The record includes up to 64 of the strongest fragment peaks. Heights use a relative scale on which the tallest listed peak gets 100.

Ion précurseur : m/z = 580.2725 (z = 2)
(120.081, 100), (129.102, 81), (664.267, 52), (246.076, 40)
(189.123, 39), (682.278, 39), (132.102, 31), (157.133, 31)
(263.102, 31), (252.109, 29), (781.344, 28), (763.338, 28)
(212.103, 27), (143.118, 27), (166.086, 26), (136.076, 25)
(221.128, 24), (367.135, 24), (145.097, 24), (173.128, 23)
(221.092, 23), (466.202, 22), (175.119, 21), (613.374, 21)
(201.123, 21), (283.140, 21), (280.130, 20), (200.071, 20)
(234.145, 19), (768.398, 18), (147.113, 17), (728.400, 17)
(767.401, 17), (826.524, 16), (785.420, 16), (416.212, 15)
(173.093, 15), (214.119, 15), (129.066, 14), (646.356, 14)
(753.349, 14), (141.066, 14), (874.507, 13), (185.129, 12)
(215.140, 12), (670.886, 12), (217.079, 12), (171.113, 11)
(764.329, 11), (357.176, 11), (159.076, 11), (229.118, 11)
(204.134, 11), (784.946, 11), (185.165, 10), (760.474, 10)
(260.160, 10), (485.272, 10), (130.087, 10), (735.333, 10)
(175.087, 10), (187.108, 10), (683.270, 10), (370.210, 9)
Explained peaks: y1 +F 166.086 | y2 +N 280.130 | b2 +HN 252.109 | b3 +D 367.135 | b4 +V 466.202 | b6 +DT 682.278 | b7 +V 781.344 | y2-NH3 263.102 | b6-H2O 664.267 | b7-H2O 763.338 | b7-NH3 764.329 | a7 753.349 | imm F 120.081
Suggested sequence: HNDVDTVVNF
Estimated confidence: confident
Mass error: -0.1 ppm
Share of listed intensity explained: 31%
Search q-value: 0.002
Protein match: ATP citrate synthase (AA0117_g248, A0A177DSC4)
Precursor neutral mass: 1158.530 Da
Specificity: one end was not made by the enzyme
Order not shown by the fragments: H1-N2, D5-T6

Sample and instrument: The sample: organism: Alternaria alternata; material: resting conidia. Digestion was done with trypsin. Note that the instrument was Q Exactive.